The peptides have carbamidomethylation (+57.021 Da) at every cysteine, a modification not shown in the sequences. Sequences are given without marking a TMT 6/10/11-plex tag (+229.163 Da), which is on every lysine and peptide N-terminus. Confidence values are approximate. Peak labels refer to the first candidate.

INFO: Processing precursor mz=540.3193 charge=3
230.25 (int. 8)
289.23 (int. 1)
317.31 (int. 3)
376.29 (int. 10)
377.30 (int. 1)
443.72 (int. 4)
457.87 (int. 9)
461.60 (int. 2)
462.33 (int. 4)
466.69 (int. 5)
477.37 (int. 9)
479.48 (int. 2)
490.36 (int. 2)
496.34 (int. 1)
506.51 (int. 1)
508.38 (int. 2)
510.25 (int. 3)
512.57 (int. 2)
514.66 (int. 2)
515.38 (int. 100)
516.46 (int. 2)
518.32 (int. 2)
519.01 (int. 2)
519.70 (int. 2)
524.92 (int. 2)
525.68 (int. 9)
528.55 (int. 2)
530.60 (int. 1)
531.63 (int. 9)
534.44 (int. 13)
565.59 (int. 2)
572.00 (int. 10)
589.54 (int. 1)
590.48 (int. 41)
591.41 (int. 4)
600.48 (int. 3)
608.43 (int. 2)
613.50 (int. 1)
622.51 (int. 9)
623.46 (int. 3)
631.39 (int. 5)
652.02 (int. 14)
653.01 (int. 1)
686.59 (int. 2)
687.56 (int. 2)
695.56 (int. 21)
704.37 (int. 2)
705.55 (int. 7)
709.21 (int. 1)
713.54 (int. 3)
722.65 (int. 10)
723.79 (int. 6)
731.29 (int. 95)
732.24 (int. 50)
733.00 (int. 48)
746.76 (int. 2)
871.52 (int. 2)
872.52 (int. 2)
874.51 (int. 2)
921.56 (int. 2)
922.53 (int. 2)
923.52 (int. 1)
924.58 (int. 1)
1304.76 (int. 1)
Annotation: y1 (376.29); y2 (477.37); y3 (590.48); y6++ (466.69); y9++ (652.02); b1 (317.31); b7++ (515.38); b8++ (572.00); b9++ (622.51); precursor-H2O+++ (534.44); y1 isotope (377.30); y3 isotope (591.41)
Proposed peptide: SFSHRANLTK, almost certain, 99%
Modified residues: only the fixed ones
Chemical formula: C66[13C]8H121N19[15N]2O19
Calculated mass: 1617.9357 Da
Precursor mass error: +0.2 ppm
Matched intensity: 38%

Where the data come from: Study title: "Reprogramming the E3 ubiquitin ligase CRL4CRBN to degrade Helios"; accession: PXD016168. The sample under study is from Homo sapiens. Recorded for this sample: run type: fraction series; strain: Jurkat; material: cells; health: T-cell acute lymphoblastic leukemia cell line; time: 4 hours; tmt channels: vehicle (DMSO) x3, ALV1 1 µM, ALV2 1 µM; fraction: 22. The protein sample was treated with trypsin for digestion. Instrument = Orbitrap Fusion Lumos; fragmentation = CID. Fragment tolerance: 0.5 m/z.